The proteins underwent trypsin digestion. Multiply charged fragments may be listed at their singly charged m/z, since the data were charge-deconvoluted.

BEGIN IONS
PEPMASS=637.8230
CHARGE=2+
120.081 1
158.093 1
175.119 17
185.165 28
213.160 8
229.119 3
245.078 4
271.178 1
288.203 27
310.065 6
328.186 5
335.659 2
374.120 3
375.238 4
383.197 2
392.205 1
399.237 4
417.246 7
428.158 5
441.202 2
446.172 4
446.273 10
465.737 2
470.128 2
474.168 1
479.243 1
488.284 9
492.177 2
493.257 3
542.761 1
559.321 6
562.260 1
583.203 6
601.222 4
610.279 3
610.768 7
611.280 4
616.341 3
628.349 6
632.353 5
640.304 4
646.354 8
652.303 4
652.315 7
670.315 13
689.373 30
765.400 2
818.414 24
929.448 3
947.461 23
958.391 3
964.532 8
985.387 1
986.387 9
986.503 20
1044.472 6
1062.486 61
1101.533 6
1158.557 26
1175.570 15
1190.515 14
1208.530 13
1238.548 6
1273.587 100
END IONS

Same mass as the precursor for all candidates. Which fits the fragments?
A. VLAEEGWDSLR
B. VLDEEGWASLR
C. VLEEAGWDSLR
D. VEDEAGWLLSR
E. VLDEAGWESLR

Choice B, VLDEEGWASLR. b and y ions with a match: 6 for A, 12 for B, 6 for C, 4 for D and 9 for E.

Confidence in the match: 0.99
Peak annotations:
y1-NH3: 158.093
y1: 175.119
a2: 185.165
b2: 213.160
LD internal: 229.119
DE internal: 245.078
y2-NH3: 271.178
y2: 288.203
b3: 328.186
DEE internal: 374.120
y3: 375.238
y4: 446.273
y5: 632.353
y6: 689.373
y7: 818.414
y8-H2O: 929.448
y8: 947.461
y9-H2O: 1044.472
y9: 1062.486
y10: 1175.570